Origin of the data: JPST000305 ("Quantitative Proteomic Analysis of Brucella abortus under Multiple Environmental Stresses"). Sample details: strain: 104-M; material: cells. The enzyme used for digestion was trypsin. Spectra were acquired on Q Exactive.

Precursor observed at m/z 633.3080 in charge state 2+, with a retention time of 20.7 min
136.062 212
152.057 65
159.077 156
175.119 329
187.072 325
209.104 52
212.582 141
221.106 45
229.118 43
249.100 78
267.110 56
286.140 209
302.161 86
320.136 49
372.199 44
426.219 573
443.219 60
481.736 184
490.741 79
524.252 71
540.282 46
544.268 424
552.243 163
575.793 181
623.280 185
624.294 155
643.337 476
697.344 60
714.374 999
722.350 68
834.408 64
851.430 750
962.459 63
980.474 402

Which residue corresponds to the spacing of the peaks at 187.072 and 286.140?
The match is valine (V): gap 99.068, residue mass 99.068.

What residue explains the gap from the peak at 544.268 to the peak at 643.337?
Gap: 99.069 | Match: valine (V) | Residue mass: 99.068

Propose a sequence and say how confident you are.
DAVEHAVTMHR
Match confidence: firm

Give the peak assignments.
- y1, 175.119
- y3, 443.219
- y4, 544.268
- y5, 643.337
- y6, 714.374
- y7, 851.430
- y7^2, 426.219
- y8, 980.474
- y8^2, 490.741
- y9^2, 540.282
- y10^2, 575.793
- b2, 187.072
- b3, 286.140
- b5, 552.243
- b6, 623.280
- b7, 722.350
- y6-NH3, 697.344
- y7-NH3, 834.408
- y8-H2O, 962.459
- y8-H2O^2, 481.736
- a2, 159.077
- a5, 524.252
- internal-HA, 209.104
- internal-VE, 229.118
- internal-EH-H2O, 249.100
- internal-EH, 267.110

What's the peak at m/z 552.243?
At m/z 552.243: b5, corresponding to the first 5 residues (DAVEH), charge 1+.

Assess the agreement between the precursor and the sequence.
m/z (calc) = 633.3064; error = +2.5 ppm.

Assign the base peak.
The signal at m/z 714.374 is annotated y6: the last 6 residues (AVTMHR), charge 1+.

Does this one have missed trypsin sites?
Zero.